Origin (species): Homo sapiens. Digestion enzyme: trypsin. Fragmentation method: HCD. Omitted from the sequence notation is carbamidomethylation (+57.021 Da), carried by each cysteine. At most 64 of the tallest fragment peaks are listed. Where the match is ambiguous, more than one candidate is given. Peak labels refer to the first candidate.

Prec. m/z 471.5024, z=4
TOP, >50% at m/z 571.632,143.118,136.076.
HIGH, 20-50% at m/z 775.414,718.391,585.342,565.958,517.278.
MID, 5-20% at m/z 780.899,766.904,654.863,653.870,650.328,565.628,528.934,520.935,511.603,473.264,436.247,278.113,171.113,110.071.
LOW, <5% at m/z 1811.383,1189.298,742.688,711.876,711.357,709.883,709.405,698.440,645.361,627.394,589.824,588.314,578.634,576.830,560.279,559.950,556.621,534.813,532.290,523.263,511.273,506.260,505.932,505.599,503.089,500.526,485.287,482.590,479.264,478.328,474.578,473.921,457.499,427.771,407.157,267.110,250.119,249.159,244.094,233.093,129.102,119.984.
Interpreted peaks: [(627.39, "y5"), (427.77, "y7^2+"), (485.29, "y8^2+"), (534.81, "y9^2+"), (585.34, "y10^2+"), (653.87, "y11^2+"), (436.25, "y11^3+"), (718.39, "y12^2+"), (479.26, "y12^3+"), (775.41, "y13^2+"), (517.28, "y13^3+"), (571.63, "y14^3+"), (171.11, "b2"), (129.10, "y1-H2O"), (576.83, "y10-NH3^2+"), (645.36, "y11-NH3^2+"), (709.88, "y12-NH3^2+"), (766.90, "y13-NH3^2+"), (143.12, "a2"), (244.09, "internal NE"), (250.12, "internal YN-CO"), (267.11, "internal EH"), (278.11, "internal YN"), (407.16, "internal YNE"), (110.07, "imm H"), (136.08, "imm Y")]
Call: GLYNEHTVDRAPLRNK, 99%
Mods: none | Monoisotopic mass: 1881.9809 Da | Cleavages seen: 9 of 15 | From protein: RNA demethylase ALKBH5 (ALKBH5, Q6P6C2) | Position in protein: 117-132 | Taxon: Homo sapiens | Observed mass: 1881.980 Da | Order not fixed by the main ion series: G1-L2, R10-A11, P12-K16